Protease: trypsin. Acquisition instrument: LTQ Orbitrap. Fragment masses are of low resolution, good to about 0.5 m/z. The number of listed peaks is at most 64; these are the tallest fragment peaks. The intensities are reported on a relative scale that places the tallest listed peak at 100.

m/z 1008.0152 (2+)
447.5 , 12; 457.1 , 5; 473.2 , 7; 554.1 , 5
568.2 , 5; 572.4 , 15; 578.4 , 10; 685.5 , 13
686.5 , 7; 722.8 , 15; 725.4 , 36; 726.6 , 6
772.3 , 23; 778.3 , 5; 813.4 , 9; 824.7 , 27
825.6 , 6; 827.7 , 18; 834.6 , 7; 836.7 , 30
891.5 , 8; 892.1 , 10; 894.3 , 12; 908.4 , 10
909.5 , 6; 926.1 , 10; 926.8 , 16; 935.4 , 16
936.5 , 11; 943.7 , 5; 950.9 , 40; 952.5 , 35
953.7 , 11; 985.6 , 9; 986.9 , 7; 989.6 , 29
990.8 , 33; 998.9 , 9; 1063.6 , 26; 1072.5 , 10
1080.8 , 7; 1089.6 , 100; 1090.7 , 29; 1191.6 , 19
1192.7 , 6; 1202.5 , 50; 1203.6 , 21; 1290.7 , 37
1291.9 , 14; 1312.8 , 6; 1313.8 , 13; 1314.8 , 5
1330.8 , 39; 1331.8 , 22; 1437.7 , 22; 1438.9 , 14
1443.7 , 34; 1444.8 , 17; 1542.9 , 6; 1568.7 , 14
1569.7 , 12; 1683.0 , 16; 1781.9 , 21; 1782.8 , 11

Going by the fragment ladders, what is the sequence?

For the precursor at m/z 1008.0152 in charge state 2+, the neutral mass is 2014.016 Da.

y ladder, starting at 19.018 for water plus a proton, read from the C-terminus:
y? 447.5: +428.5 = an open gap
y? 578.4: +130.9 = M
y? 725.4: +147.0 = F
y? 952.5: +227.1 = a mass that would fit A + R, or K/Q + V, or L/I + N
y? 1089.6: +137.1 = H
y? 1202.5: +112.9 = L/I
y? 1330.8: +128.3 = K/Q
y? 1443.7: +112.9 = L/I
y? 1542.9: +99.2 = V
MH+ minus the last y ion: 472.1 = an open gap

b series, read from the N-terminus, beginning at a proton (1.007):
b? 473.2: +472.2 = an open gap
b? 572.4: +99.2 = V
b? 685.5: +113.1 = L/I
b? 813.4: +127.9 = K/Q
b? 1063.6: +250.2 = a mass that would fit H + L/I, or S + Y
b? 1191.6: +128.0 = K/Q
b? 1290.7: +99.1 = V
b? 1437.7: +147.0 = F
b? 1568.7: +131.0 = M
b? 1683.0: +114.3 = N
b? 1781.9: +98.9 = V
How far from the last b ion to MH+ minus water? 215.1 = a mass that would fit K/Q + S, or N + T

These steps get as far as [472.2]VL(K/Q)LH(K/Q)VFMNV[215.1], leaving the gaps open. L stands for leucine or isoleucine, which have the same mass.

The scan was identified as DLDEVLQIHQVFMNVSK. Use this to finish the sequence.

DLDE weighs 472.181, for the gap of 472.2.
SK weighs 215.127, for the gap of 215.1.
Peptide mass: 2014.019 Da (calculated).

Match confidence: 99%
Marked peaks:
447.5	y4
578.4	y5
725.4	y6
952.5	y8
1089.6	y9
1202.5	y10
1330.8	y11
1443.7	y12
1542.9	y13
772.3	y13 2+
836.7	y14 2+
894.3	y15 2+
950.9	y16 2+
473.2	b4
572.4	b5
685.5	b6
813.4	b7
1063.6	b9
1191.6	b10
1290.7	b11
1437.7	b12
1568.7	b13
1683.0	b14
1781.9	b15
891.5	b15 2+
1072.5	y9-NH3
1312.8	y11-H2O
1313.8	y11-NH3
827.7	y14-H2O 2+
908.4	b8-H2O
998.9	precursor-H2O 2+
686.5	b6 iso1
726.6	y6 iso1
953.7	y8 iso1
1090.7	y9 iso1
1192.7	b10 iso1
1203.6	y10 iso1
1291.9	b11 iso1
1314.8	y11-NH3 iso1
1331.8	y11 iso1
1438.9	b12 iso1
1444.8	y12 iso1
1569.7	b13 iso1
1782.8	b15 iso1